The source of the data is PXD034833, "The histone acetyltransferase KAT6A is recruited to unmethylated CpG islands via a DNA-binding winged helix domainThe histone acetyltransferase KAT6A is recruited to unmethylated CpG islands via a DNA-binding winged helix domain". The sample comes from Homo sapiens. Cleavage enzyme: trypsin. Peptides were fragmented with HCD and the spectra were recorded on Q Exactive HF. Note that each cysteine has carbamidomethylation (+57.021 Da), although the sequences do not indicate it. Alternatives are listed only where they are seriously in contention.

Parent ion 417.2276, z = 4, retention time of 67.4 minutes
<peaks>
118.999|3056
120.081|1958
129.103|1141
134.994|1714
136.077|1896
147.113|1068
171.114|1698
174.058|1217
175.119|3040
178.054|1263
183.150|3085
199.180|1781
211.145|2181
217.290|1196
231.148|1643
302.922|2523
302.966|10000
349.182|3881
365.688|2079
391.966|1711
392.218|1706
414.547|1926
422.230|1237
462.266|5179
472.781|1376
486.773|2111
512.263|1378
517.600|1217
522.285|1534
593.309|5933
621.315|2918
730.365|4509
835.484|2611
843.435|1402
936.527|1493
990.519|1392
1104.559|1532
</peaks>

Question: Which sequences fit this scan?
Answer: TPLLHNFLHMLSSR
How sure: almost certain, 99%
Close rivals: n/a

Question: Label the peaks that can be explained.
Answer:
| m/z | ion |
|---|---|
| 120.081 | Imm-F |
| 171.114 | a2 |
| 175.119 | y1 |
| 183.150 | internal PL-CO |
| 211.145 | internal PL |
| 349.182 | y3 |
| 365.688 | y6++ |
| 391.966 | y13++++ |
| 392.218 | y13++++ 13C |
| 414.547 | y10+++ |
| 422.230 | y7++ |
| 462.266 | y4 |
| 512.263 | internal LHNF |
| 522.285 | y13+++ |
| 593.309 | y5 |
| 621.315 | y10++ |
| 730.365 | y6 |
| 936.527 | b8 |
| 990.519 | y8 |
| 1104.559 | y9 |